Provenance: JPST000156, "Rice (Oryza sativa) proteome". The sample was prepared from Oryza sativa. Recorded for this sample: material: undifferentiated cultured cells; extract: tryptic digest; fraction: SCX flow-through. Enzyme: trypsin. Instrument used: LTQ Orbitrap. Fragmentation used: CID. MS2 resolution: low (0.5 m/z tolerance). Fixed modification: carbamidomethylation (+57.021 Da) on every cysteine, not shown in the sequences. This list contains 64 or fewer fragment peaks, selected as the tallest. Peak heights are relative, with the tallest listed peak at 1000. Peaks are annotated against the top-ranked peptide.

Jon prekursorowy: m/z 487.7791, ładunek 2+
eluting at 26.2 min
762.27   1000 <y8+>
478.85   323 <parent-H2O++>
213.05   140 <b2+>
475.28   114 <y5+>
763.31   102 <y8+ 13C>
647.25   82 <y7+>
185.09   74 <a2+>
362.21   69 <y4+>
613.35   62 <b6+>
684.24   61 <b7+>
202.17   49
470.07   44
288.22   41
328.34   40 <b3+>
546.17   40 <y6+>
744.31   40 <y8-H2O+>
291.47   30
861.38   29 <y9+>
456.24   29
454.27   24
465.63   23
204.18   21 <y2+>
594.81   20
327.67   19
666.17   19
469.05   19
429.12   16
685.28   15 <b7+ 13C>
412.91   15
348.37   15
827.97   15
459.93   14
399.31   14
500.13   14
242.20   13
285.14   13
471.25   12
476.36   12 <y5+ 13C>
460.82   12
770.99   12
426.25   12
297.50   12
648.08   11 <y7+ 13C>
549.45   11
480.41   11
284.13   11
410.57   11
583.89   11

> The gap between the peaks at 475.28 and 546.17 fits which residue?
The gap is 70.89, which matches alanine (A), residue mass 71.04.

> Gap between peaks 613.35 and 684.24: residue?
The residue matching the gap of 70.89 is alanine (A), residue mass 71.04.

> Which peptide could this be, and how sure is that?
LVDTALASGK (confident, 99%)

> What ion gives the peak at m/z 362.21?
m/z 362.21 is due to y4+, that is, the last 4 residues (ASGK), charge 1+.

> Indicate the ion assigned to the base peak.
The peak at m/z 762.27 belongs to y8+, i.e. the last 8 residues (DTALASGK), charge 1+.

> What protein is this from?
phosphoglycerate mutase (2,3-diphosphoglycerate-independent) (Os05g0482700, B9FKT5), residues 100 to 109.

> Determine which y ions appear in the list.
y2, y4, y5, y6, y7, y8 and y9.